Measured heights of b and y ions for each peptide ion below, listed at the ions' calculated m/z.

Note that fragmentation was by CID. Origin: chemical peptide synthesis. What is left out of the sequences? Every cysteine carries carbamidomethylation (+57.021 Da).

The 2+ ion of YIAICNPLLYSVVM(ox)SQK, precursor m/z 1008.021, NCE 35
348.19;123 = b3
362.20;63 = y3
461.28;125 = b4
479.24;26 = y8 2+
509.24;203 = y4
592.32;40 = y10 2+
608.31;278 = y5
621.31;123 = b5
697.87;38 = y12 2+
707.38;234 = y6
735.35;166 = b6
777.89;117 = y13 2+
794.41;947 = y7
832.40;144 = b7
834.43;335 = y14 2+
869.95;379 = y15 2+
926.49;114 = y16 2+
945.49;350 = b8
957.47;999 = y8
1058.57;282 = b9
1070.56;366 = y9
1183.64;47 = y10
1221.63;377 = b10
1280.69;959 = y11
1308.67;82 = b11
1394.73;383 = y12
1407.73;54 = b12
1506.80;125 = b13
1554.77;486 = y13
1653.84;63 = b14
1667.85;37 = y14
1738.89;40 = y15
1740.87;50 = b15
1851.97;27 = y16
1868.93;34 = b16

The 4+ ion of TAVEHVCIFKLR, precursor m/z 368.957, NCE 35
139.44;1 = y3 3+
173.09;54 = b2
175.12;7 = y1
188.46;1 = y4 3+
226.15;3 = y5 3+
269.63;5 = b5 2+
272.16;5 = b3
279.50;3 = y6 3+
282.19;4 = y4 2+
288.20;10 = y2
312.52;12 = y7 3+
319.17;4 = b6 2+
358.21;36 = y8 3+
399.18;2 = b7 2+
401.20;39 = b4
401.22;39 = y9 3+
416.30;8 = y3
418.74;11 = y6 2+
433.57;9 = b11 3+
434.24;999 = y10 3+
468.28;26 = y7 2+
529.26;1 = b9 2+
536.81;41 = y8 2+
538.26;5 = b5
563.37;4 = y4
593.31;1 = b10 2+
601.33;49 = y9 2+
637.33;1 = b6
650.86;2 = y10 2+
676.45;1 = y5
686.38;1 = y11 2+
797.36;1 = b7
836.48;1 = y6
910.45;1 = b8
935.55;1 = y7
1057.51;1 = b9

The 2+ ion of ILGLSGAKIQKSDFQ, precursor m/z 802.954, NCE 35
227.18;16 = b2
284.20;209 = b3
294.14;144 = y2
397.28;66 = b4
409.17;16 = y3
427.28;7 = b9 2+
433.22;9 = y7 2+
484.31;46 = b5
491.31;7 = b10 2+
496.20;70 = y4
497.27;26 = y8 2+
541.33;33 = b6
555.36;25 = b11 2+
561.30;19 = y10 2+
598.87;67 = b12 2+
604.82;170 = y11 2+
612.37;142 = b7
624.30;357 = y5
656.39;672 = b13 2+
661.36;141 = y12 2+
689.87;999 = y13 2+
729.92;695 = b14 2+
740.47;166 = b8
746.41;322 = y14 2+
752.36;219 = y6
853.55;419 = b9
865.44;369 = y7
981.61;454 = b10
993.54;325 = y8
1064.57;138 = y9
1109.70;396 = b11
1121.59;393 = y10
1196.74;93 = b12
1208.63;454 = y11
1311.76;331 = b13
1321.71;19 = y12
1378.73;142 = y13
1458.83;93 = b14
1491.82;4 = y14

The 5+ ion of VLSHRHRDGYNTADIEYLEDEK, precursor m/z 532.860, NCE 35
213.16;15 = b2
219.13;4 = b4 2+
244.14;40 = b6 3+
260.62;15 = y4 2+
276.16;71 = y2
296.18;5 = b7 3+
297.18;9 = b5 2+
300.19;10 = b3
317.16;192 = y5 2+
334.52;4 = b8 3+
353.52;2 = b9 3+
391.18;103 = y3
398.69;706 = y6 2+
437.25;3 = b4
443.76;38 = b7 2+
445.89;7 = b11 3+
463.21;51 = y7 2+
503.26;150 = b13 3+
520.22;801 = y4
541.60;999 = b14 3+
577.27;32 = y9 2+
593.35;14 = b5
611.32;55 = b10 2+
633.31;520 = y5
644.29;48 = y16 3+
668.34;49 = b11 2+
676.66;435 = b17 3+
689.98;8 = y17 3+
714.36;155 = b18 3+
718.86;33 = b12 2+
720.33;43 = y12 2+
730.41;18 = b6
742.01;30 = y18 3+
754.38;29 = b13 2+
796.37;521 = y6
801.86;3 = y13 2+
811.89;443 = b14 2+
816.71;3 = y20 3+
830.37;4 = y14 2+
854.41;3 = y21 3+
868.43;55 = b15 2+
886.51;1 = b7
925.41;25 = y7
932.96;321 = b16 2+
1014.49;15 = b17 2+
1034.47;1 = y17 2+
1038.50;2 = y8
1058.56;1 = b9
1112.52;1 = y18 2+
1221.62;2 = b10

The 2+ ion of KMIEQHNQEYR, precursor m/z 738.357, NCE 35
338.18;814 = y2
355.17;50 = y5 2+
373.23;51 = b3
384.20;23 = b6 2+
441.22;22 = b7 2+
467.22;110 = y3
502.27;203 = b4
552.25;62 = y8 2+
595.28;243 = y4
608.79;537 = y9 2+
630.33;208 = b5
651.30;38 = b10 2+
674.31;999 = y10 2+
709.33;702 = y5
767.39;137 = b6
846.39;667 = y6
881.43;106 = b7
974.44;962 = y7
1009.49;18 = b8
1103.49;479 = y8
1138.53;633 = b9
1216.57;284 = y9
1301.59;135 = b10
1347.61;78 = y10

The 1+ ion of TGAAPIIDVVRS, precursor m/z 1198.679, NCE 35
361.22;23 = y3
398.20;36 = b5
460.29;922 = y4
511.29;59 = b6
575.31;98 = y5
624.37;70 = b7
688.40;45 = y6
739.40;75 = b8
801.48;15 = y7
838.47;129 = b9
898.54;344 = y8
937.54;69 = b10
969.57;163 = y9
1040.61;234 = y10
1093.64;999 = b11
1097.63;94 = y11

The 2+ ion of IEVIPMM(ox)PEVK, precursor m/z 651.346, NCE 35
243.13;132 = b2
246.18;3 = y2
310.16;1 = y5 2+
342.20;302 = b3
424.21;63 = y7 2+
455.29;271 = b4
472.28;32 = y4
480.75;20 = y8 2+
530.28;24 = y9 2+
552.34;6 = b5
594.80;11 = y10 2+
619.31;103 = y5
683.38;6 = b6
750.35;12 = y6
830.42;28 = b7
847.41;999 = y7
927.47;1 = b8
960.49;103 = y8
1056.51;6 = b9
1059.56;101 = y9
1155.58;20 = b10
1188.60;1 = y10

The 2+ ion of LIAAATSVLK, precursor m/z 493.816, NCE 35
147.11;5 = y1
227.18;274 = b2
260.20;10 = y2
298.21;66 = b3
359.27;9 = y3
369.25;60 = b4
380.73;13 = y8 2+
437.27;7 = y9 2+
440.29;41 = b5
446.30;32 = y4
541.33;20 = b6
547.34;62 = y5
618.38;120 = y6
628.37;3 = b7
689.42;116 = y7
727.43;7 = b8
760.46;999 = y8
840.52;21 = b9
873.54;9 = y9